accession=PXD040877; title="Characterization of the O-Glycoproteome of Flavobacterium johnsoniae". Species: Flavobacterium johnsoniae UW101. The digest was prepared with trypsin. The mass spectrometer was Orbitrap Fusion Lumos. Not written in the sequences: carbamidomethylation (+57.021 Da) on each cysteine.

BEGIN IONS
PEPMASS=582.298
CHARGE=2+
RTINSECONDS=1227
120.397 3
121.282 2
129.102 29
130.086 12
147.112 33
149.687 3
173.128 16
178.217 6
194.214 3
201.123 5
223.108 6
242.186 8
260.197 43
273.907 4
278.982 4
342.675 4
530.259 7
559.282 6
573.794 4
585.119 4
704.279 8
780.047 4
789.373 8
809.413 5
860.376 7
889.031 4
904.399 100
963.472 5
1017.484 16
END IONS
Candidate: TVSRDTEDLK
Conf.: very strong, 99%
Modifications: none | Molecular formula: C47H82N14O20 | Theoretical neutral mass: 1162.5830 Da | Bond coverage: 5 of 9 | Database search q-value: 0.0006 | Taxon: Flavobacterium johnsoniae | Measured neutral mass: 1162.581 Da | Order not shown by the fragments: T1-V2, S3-D5, T6-E7
Identified fragments: b8 at 904.399; y2 at 260.197; y1 at 147.112; y1-H2O at 129.102; a2 at 173.128; b9 at 1017.484; y1-NH3 at 130.086; b7 at 789.373; y2-H2O at 242.186; b5 at 559.282; b2 at 201.123; y8 at 963.472